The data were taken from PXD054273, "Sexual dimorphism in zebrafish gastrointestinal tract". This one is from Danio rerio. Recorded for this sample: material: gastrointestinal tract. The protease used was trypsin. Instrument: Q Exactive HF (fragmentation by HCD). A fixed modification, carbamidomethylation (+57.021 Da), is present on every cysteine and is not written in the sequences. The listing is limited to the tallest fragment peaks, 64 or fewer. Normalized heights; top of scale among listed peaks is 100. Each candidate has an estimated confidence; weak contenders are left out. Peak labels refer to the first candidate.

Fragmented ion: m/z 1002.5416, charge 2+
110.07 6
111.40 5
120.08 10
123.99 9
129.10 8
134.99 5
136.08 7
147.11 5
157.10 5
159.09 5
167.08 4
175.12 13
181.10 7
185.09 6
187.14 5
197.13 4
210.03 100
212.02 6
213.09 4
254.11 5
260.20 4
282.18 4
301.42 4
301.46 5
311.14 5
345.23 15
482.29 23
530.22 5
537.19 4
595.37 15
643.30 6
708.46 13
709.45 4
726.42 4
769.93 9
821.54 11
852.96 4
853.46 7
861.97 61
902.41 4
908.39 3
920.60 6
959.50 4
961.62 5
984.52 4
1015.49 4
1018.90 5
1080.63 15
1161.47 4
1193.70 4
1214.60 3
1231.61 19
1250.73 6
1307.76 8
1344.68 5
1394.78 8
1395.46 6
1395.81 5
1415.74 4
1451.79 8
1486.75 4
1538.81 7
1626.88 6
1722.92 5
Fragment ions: 175.12 y1+ +R | 345.23 y3+ +GI | 482.29 y4+ +H | 595.37 y5+ +L | 708.46 y6+ +L | 821.54 y7+ +L | 920.60 y8+ +V | 1080.63 y9+ +C | 1193.70 y10+ +L | 1250.73 y11+ +G | 1307.76 y12+ +G | 1394.78 y13+ +S | 726.42 y14++ +G | 769.93 y15++ +S | 1722.92 y17+ +PS | 861.97 y17++ | 852.96 y17-H2O++ | 853.46 y17-NH3++ | 157.10 internal-PS-CO | 167.08 internal-PS-H2O | 185.09 internal-PS | 197.13 internal-VP | 110.07 imm H
Sequences that fit:
- [Gln->pyro-Glu]-QAVPSSGSGGLCVLLLHGIR (confident, 99%)
PTMs: cyclisation to pyroglutamate on the N-terminus; Chemical formula: C87H146N26O26S; Precursor error: +3.2 ppm; Intensity explained: 44%; Backbone bonds with an ion: 15 of 19; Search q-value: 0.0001; From protein: Putative protein-lysine deacylase ABHD14B (abhd14b, Q7T387); Position in protein: 25-44; Species: Danio rerio; Neutral mass: 2003.069 Da; Order taken from the database: Q1-V3, P4-S5, G18-I19